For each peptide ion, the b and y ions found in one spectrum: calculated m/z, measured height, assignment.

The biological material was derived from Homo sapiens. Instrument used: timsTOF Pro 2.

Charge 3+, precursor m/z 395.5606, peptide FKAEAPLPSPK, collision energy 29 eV
244.1656; 1000 <y2>
331.1976; 581 <y3>
428.2504; 524 <y4>
547.2875; 609 <b5>
638.3872; 933 <y6>

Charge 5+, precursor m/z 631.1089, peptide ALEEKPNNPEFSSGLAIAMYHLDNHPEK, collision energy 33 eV
314.1711; 686 <b3>
571.3086; 645 <b5>
576.7753; 834 <y9++>
677.8141; 859 <y11++>
734.3561; 983 <y12++>
739.3369; 529 <y6>
769.8746; 628 <y13++>
826.4167; 438 <y14++>
896.4472; 554 <b8>
899.4545; 686 <b17++>
941.9595; 1000 <y17++>
1000.4933; 620 <b19++>
1015.4937; 347 <y18++>
1122.5426; 322 <b10>
1152.5432; 339 <y9>

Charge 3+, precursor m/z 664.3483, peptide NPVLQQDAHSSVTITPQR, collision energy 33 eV
501.2780; 614 <y4>
563.3042; 634 <y10++>
598.8228; 614 <y11++>
614.3621; 290 <y5>
715.4097; 579 <y6>
720.3655; 579 <y13++>
784.3948; 579 <y14++>
814.4781; 490 <y7>
840.9368; 1000 <y15++>
890.4710; 331 <y16++>
988.5422; 924 <y9>
1003.4955; 379 <b9>
1177.5596; 393 <b11>

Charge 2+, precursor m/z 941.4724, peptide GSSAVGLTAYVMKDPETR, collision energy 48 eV
276.1666; 937 <y2>
303.1299; 1000 <b4>
402.1983; 535 <b5>
459.2198; 591 <b6>
502.2620; 667 <y4>
572.3038; 447 <b7>
617.2889; 465 <y5>
673.3515; 465 <b8>
744.3887; 333 <b9>
745.3839; 296 <y6>
876.4244; 296 <y7>
907.4520; 296 <b10>
975.4928; 57 <y8>
1006.5204; 453 <b11>
1138.5562; 509 <y9>
1209.5933; 887 <y10>
1310.6409; 396 <y11>
1423.7250; 145 <y12>